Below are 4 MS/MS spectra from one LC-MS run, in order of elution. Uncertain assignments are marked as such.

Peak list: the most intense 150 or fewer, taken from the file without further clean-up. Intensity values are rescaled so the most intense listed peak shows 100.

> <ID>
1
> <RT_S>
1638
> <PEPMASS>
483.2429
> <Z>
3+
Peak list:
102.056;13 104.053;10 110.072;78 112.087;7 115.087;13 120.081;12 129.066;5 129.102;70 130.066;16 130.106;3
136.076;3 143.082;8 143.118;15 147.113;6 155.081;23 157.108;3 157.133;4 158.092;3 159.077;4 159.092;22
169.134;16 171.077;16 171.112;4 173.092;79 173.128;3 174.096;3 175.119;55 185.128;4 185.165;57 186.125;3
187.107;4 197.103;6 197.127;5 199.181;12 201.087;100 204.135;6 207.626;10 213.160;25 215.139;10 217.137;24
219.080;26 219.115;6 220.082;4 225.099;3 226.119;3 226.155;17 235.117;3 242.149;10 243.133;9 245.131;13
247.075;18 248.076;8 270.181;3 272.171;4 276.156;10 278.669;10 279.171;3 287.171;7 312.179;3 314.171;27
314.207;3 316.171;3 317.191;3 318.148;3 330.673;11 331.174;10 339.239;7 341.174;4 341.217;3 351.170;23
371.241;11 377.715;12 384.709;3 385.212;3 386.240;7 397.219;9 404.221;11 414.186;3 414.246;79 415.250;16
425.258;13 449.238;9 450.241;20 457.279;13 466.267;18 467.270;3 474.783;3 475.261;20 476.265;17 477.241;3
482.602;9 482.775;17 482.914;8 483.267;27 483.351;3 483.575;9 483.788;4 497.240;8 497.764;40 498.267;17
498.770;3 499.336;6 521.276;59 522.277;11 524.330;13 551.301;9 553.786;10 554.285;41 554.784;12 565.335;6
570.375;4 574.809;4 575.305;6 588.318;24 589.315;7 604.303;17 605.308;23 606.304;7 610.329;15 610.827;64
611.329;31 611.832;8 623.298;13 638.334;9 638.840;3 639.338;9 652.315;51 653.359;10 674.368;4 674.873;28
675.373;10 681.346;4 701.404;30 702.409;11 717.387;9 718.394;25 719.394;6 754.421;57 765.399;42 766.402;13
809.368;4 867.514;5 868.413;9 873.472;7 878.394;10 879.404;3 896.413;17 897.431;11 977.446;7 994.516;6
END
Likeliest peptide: RFSMTWSHPAAR picked at isotope +1 - tentative
Precursor neutral mass: 1446.707 Da (M+1 peak)
Explained peaks:
ion	m/z
immonium M	104.053
immonium H	110.072
immonium R-NH3	112.087
immonium F	120.081
y1-H2O+	157.108
y1-NH3+	158.092
immonium W	159.092
y1+	175.119
y4++	207.626
y5++	276.156
y3+	317.191
y4-NH3+	397.219
y4+	414.246
y4+ M+1	415.250
y5+	551.301
b5+	623.298
y6+	638.334
y6+ M+1	639.338
b6+	809.368
a7+	868.413
b7-H2O+	878.394
b7-H2O+ M+1	879.404
b7+	896.413

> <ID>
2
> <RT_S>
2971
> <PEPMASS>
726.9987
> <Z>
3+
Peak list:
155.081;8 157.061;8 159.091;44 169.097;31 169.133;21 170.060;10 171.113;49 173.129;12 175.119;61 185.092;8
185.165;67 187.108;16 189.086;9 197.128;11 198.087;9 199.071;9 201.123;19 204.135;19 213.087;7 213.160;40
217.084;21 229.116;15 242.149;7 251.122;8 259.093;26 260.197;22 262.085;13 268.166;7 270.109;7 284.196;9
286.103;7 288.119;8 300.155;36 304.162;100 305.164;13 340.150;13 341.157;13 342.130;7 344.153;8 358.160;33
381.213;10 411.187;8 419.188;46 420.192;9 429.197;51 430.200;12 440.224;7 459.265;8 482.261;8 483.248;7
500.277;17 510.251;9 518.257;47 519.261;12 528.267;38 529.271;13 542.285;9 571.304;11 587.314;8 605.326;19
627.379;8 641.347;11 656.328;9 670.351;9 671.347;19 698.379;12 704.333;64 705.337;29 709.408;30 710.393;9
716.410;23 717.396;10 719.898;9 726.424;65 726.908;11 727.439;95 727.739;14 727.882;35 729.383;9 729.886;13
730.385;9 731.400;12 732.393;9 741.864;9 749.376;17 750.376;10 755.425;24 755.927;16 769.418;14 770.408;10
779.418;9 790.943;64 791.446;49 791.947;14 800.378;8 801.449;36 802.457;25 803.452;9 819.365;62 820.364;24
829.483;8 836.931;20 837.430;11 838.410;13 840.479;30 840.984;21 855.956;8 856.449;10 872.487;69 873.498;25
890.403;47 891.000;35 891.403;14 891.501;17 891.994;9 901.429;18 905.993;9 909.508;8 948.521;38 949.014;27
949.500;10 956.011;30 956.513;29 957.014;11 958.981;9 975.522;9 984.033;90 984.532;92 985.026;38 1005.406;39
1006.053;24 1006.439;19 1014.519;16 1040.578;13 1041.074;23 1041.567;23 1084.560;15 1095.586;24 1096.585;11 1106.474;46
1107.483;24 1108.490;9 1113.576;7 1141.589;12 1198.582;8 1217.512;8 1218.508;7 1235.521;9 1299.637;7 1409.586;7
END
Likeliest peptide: AVEEVIGASSETDADWVDER picked at isotope +1 - firm
Modified residues: none; Intensity explained: 32%; Precursor neutral mass: 2177.974 Da (M+1 peak); Stretches of unproven order: A1-V2, T12-D13
Explained peaks:
ion	m/z
immonium W	159.091
b2+	171.113
y1+	175.119
int. IGA	242.149
y4-NH3++	251.122
int. TDA-H2O	270.109
int. TDA	288.119
b3+	300.155
y2+	304.162
y2+ M+1	305.164
int. VEE-H2O	340.150
y5-NH3++	344.153
int. VEE	358.160
b4-H2O+	411.187
y3+	419.188
y3+ M+1	420.192
b4+	429.197
b4+ M+1	430.200
b5-H2O+	510.251
y4+	518.257
y4+ M+1	519.261
b5+	528.267
b5+ M+1	529.271
b6+	641.347
b7+	698.379
y5+	704.333
y5+ M+1	705.337
b8+	769.418
y6+	819.365
y6+ M+1	820.364
b9+	856.449
y7+	890.403
y7+ M+1	891.403
y9+	1106.474
y9+ M+1	1107.483
y9+ M+2	1108.490
y10-H2O+	1217.512
y10-H2O+ M+1	1218.508
y10+	1235.521
y12+	1409.586

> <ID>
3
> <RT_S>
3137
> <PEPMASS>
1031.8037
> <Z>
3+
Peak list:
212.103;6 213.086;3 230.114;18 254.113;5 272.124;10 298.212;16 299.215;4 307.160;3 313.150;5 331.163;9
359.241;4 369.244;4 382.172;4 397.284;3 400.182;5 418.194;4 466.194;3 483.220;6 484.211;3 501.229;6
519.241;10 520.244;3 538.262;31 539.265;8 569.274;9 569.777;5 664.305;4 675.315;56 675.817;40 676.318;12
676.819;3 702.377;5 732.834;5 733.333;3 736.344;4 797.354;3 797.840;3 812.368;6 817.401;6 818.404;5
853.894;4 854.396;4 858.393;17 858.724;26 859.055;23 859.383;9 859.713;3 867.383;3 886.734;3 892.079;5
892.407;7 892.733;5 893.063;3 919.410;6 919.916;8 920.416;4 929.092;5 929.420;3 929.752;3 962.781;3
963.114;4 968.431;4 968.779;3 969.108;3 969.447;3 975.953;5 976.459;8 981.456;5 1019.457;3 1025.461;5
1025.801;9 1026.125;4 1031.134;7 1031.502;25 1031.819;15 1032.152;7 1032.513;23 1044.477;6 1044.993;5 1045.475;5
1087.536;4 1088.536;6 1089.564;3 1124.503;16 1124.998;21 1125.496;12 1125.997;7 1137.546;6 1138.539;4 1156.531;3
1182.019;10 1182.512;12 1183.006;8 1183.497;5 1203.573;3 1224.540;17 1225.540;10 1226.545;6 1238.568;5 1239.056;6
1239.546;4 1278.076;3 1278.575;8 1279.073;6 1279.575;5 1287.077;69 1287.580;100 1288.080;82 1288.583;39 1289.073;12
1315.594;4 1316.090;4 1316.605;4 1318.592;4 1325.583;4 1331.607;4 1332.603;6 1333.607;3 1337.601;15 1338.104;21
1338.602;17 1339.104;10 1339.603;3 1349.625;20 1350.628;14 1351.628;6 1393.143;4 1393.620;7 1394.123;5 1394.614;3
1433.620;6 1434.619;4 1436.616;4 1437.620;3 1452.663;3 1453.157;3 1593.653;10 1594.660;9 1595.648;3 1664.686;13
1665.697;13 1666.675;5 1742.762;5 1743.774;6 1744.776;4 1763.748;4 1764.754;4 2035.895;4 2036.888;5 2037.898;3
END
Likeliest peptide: STTQTPLDC[Carbamidomethyl]HLMIEDPDRWAADYAER picked at isotope +2 - firm
Modified residues: carbamidomethylation on C9; Intensity explained: 61%; Precursor neutral mass: 3092.389 Da (M+2 peak); Stretches of unproven order: S1-Q4, P16-D17, W19-D22, Y23-R26
Explained peaks:
ion	m/z
int. TQ-H2O	212.103
int. DP	213.086
int. TQ	230.114
b3-H2O+	272.124
int. TTQ-H2O	313.150
int. TTQ	331.163
b4-H2O+	400.182
b4+	418.194
b5-H2O+	501.229
b5+	519.241
b5+ M+1	520.244
y4+	538.262
y4+ M+1	539.265
y9++	569.274
y9++ M+1	569.777
y11++	675.315
y11++ M+1	675.817
y11++ M+2	676.318
y11++ M+3	676.819
y12++	732.834
y12++ M+1	733.333
int. PLDC[Carbamidomethyl]HL	736.344
y13++	797.354
y14++	853.894
y14++ M+1	854.396
y15++	919.410
y15++ M+1	919.916
y15++ M+2	920.416
y16++	975.953
y16++ M+1	976.459
y8+	981.456
precursor+++	1031.134
y17++	1044.477
y18++	1124.503
y18++ M+1	1124.998
y18++ M+2	1125.496
y18++ M+3	1125.997
y9+	1137.546
y19++	1182.019
y19++ M+1	1182.512
y19++ M+2	1183.006
y20++	1238.568
y21-H2O++	1278.076
y21-NH3++	1278.575
y21-NH3++ M+1	1279.073
y21-NH3++ M+2	1279.575
y21++	1287.077
y21++ M+1	1287.580
y21++ M+2	1288.080
y21++ M+3	1288.583
y11-H2O+	1331.607
y11-NH3+	1332.603
y11-NH3+ M+1	1333.607
y22++	1337.601
y22++ M+1	1338.104
y22++ M+2	1338.602
y22++ M+3	1339.104
y11+	1349.625
y11+ M+1	1350.628
y11+ M+2	1351.628
y23-NH3++	1393.143
b15+	1742.762
b15+ M+1	1743.774
b15+ M+2	1744.776

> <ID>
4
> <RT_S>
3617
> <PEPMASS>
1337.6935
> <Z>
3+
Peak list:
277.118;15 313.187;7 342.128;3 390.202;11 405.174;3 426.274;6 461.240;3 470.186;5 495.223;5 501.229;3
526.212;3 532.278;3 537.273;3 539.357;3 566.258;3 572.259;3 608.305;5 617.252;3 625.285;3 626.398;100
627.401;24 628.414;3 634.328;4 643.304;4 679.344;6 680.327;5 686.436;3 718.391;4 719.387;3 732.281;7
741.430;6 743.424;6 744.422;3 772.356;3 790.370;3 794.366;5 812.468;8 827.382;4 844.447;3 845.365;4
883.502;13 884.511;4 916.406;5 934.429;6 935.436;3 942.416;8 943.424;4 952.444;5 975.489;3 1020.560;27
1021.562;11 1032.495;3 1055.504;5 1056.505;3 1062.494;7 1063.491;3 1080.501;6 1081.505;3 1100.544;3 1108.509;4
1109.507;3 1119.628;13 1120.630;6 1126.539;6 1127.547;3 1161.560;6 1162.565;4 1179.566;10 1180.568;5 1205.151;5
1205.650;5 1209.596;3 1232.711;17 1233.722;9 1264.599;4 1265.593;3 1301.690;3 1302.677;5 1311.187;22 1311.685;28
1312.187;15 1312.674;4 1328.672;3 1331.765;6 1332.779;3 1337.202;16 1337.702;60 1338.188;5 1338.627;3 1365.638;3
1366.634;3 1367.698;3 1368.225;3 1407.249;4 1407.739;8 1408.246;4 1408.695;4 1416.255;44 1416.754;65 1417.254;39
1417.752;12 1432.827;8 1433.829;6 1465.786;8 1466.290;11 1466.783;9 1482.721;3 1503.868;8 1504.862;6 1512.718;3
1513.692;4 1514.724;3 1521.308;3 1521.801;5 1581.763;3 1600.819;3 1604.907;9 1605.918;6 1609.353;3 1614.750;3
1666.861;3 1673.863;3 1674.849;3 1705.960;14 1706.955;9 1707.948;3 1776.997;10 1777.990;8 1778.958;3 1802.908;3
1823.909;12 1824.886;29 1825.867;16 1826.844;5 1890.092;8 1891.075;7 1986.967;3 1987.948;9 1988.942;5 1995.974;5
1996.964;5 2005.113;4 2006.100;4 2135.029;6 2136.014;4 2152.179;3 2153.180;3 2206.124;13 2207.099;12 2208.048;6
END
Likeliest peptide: FEIFAADGTQVPLPDEQFDLATTATVLVHAADPAGILR picked at isotope +1 - firm
Modified residues: none; Intensity explained: 65%; Precursor neutral mass: 4010.059 Da (M+1 peak); Stretches of unproven order: F1-E2, G8-T9, P12-L13, P14-D15, E16-Q17, P33-R38
Explained peaks:
ion	m/z
b2+	277.118
int. PDE	342.128
b3+	390.202
int. EIFA	461.240
int. PDEQ	470.186
b4+	537.273
b5+	608.305
y6+	626.398
y6+ M+1	627.401
b6+	679.344
int. PLPDEQ	680.327
int. PDEQFD	732.281
y7+	741.430
y15-H2O++	743.424
b7+	794.366
y8+	812.468
y9+	883.502
y9+ M+1	884.511
b9-H2O+	934.429
b9-H2O+ M+1	935.436
b9+	952.444
y10+	1020.560
y10+ M+1	1021.562
b10-H2O+	1062.494
b10-H2O+ M+1	1063.491
b10+	1080.501
b10+ M+1	1081.505
y11+	1119.628
y11+ M+1	1120.630
b11-H2O+	1161.560
b11-H2O+ M+1	1162.565
b11+	1179.566
b11+ M+1	1180.568
y23++	1205.151
y23++ M+1	1205.650
y12+	1232.711
y12+ M+1	1233.722
y25-NH3++	1302.677
y25++	1311.187
y25++ M+1	1311.685
y25++ M+2	1312.187
y13+	1331.765
y13+ M+1	1332.779
y27-H2O++	1407.249
y27-NH3++	1407.739
y27-NH3++ M+1	1408.246
y27++	1416.255
y27++ M+1	1416.754
y27++ M+2	1417.254
y27++ M+3	1417.752
y14+	1432.827
y14+ M+1	1433.829
y28++	1465.786
y28++ M+1	1466.290
y28++ M+2	1466.783
y15+	1503.868
y15+ M+1	1504.862
y29-NH3++	1521.308
y29-NH3++ M+1	1521.801
y16+	1604.907
y16+ M+1	1605.918
y17+	1705.960
y17+ M+1	1706.955
y17+ M+2	1707.948
y18+	1776.997
y18+ M+1	1777.990
y19+	1890.092
b18-H2O+	1987.948
b18-H2O+ M+1	1988.942
y20+	2005.113
y20+ M+1	2006.100
y21+	2152.179
y21+ M+1	2153.180

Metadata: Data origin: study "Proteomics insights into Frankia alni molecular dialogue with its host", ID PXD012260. Source organism: Frankia alni ACN14a. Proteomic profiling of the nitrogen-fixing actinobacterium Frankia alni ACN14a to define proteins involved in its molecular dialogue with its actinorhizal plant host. Experimental condition: strain: ACN14a. Protein digestion was performed with trypsin. Data were collected on Q Exactive.